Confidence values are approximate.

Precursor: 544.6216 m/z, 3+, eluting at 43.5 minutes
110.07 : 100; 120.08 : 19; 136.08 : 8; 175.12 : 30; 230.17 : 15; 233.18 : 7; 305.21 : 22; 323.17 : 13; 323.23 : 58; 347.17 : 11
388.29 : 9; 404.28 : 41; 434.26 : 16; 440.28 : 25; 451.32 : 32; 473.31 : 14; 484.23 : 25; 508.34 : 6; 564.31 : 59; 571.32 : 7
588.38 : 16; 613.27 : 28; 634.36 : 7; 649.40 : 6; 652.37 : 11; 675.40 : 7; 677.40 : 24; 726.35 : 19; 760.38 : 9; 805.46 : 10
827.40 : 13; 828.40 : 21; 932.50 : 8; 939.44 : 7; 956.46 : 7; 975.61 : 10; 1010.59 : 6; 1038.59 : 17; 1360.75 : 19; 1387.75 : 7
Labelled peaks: imm(H) at 110.07, b_2 at 564.31, b_1 at 404.28, y_1 at 175.12, y_5 at 613.27, y_4 at 484.23, b_3 at 677.40, cleaved tag at 305.21, y_6 at 726.35, y_7 at 827.40, y_3 at 347.17, b_4 at 805.46, a_3 at 649.40
Peptide: [+304.2071]-VC[+57.0215]LQTIEHGDR
Certainty: almost certain, 99%
Chemical formula: C62[13C]7H115N19[15N]2O22S; Calculated mass: 1630.8422 Da; Error: +0.5 ppm; Intensity explained: 50%; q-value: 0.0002; Source protein: E3 ubiquitin-protein ligase RNF123 (Rnf123, D3ZXK7); Position in protein: 848-858; Species: Rattus norvegicus; Measured neutral mass: 1630.843 Da; Residues whose order the peaks leave open: G9-D10

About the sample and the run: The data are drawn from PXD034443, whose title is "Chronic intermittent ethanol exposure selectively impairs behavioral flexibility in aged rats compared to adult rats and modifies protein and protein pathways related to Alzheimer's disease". Derived from Rattus norvegicus. The sample: material: hippocampus; time: young adult (8 weeks old at start); tmt mix: ethanol gavage and water gavage rats; fraction: 22. Digestion enzyme: trypsin. Recorded on Q Exactive HF.